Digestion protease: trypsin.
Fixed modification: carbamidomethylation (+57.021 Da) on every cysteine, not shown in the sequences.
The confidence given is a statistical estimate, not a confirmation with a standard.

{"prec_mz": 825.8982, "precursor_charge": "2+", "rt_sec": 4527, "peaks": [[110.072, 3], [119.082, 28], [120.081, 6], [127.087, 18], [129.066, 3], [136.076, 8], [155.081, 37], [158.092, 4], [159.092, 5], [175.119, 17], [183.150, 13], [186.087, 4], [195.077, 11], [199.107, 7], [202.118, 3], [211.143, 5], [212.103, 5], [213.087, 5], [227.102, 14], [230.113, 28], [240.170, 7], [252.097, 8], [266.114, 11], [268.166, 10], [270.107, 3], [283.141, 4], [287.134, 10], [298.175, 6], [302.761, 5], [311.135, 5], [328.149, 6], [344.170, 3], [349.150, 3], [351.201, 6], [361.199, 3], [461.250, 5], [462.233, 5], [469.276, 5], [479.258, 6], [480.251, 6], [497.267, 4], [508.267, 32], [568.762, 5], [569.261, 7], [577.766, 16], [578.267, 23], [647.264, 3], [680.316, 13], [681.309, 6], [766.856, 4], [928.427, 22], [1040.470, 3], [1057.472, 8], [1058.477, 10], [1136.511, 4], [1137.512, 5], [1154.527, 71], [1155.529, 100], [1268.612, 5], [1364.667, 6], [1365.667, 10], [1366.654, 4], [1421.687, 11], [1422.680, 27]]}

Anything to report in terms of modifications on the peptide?
No.

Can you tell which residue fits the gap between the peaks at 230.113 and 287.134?
Subtraction gives 57.021, which matches the residue mass of glycine (G) (57.021).

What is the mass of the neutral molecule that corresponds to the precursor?
1649.782 Da, obtained as 2 × (m/z − 1.00728).

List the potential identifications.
{"TQGPLPETFGDFWR": "99%"}

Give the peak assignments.
120.081 immonium F, 127.087 internal GP-CO, 155.081 internal GP, 158.092 y1-NH3+, 159.092 immonium W, 175.119 y1+, 183.150 internal PL-CO, 186.087 internal QG, 199.107 internal PE-CO, 202.118 a2+, 211.143 internal PL, 212.103 b2-H2O+, 213.087 b2-NH3+, 227.102 internal PE, 230.113 b2+, 268.166 internal GPL, 270.107 b3-NH3+, 283.141 internal QGP, 287.134 b3+, 328.149 internal PET, 344.170 y2-NH3+, 361.199 y2+, 469.276 a5+, 479.258 b5-H2O+, 480.251 b5-NH3+, 497.267 b5+, 508.267 y3+, 568.762 y9-H2O++, 569.261 y9-NH3++, 577.766 y9++, 647.264 internal PETFGD, 680.316 y5+, 766.856 y13-NH3++, 928.427 y7+, 1057.472 y8+, 1058.477 y8+ 13C, 1136.511 y9-H2O+, 1137.512 y9-NH3+, 1154.527 y9+, 1155.529 y9+ 13C, 1364.667 y11+, 1365.667 y11+ 13C, 1421.687 y12+

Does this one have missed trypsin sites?
Missed sites: 0.

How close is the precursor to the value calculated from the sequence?
From the calculated m/z, 825.8992, an error of -1.2 ppm follows.

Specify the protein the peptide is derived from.
Receptor-type tyrosine-protein phosphatase S (Ptprs, B0V2N1, Mus musculus), residues 1423 to 1436 (other genes whose proteins hold it: 3).